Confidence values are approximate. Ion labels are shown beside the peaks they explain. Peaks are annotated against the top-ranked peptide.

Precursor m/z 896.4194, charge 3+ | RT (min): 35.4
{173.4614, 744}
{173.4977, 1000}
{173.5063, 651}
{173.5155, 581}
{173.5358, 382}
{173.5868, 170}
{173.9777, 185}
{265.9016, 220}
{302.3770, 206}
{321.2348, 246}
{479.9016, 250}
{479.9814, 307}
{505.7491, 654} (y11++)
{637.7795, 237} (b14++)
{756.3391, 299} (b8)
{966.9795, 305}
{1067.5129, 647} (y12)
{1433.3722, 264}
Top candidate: GAP[+15.9949]GDRGEP[+15.9949]GPPGPAGFAGPPGADGQP[+15.9949]GAK
Estimated confidence: speculative
Alternative assignments: GAP[+15.9949]GDRGEP[+15.9949]GPPGPAGFAGPP[+15.9949]GADGQPGAK (speculative); GAP[+15.9949]GDRGEPGPP[+15.9949]GPAGFAGPPGADGQP[+15.9949]GAK (speculative); GAP[+15.9949]GDRGEPGPP[+15.9949]GPAGFAGPP[+15.9949]GADGQPGAK (speculative)

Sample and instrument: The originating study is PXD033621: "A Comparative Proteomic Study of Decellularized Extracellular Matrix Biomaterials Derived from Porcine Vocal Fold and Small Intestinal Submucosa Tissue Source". The analysed material came from Sus scrofa. Sample details: material: vocal fold; treatment: native (not decellularized). For digestion, trypsin was used. Spectra were acquired on Orbitrap Fusion.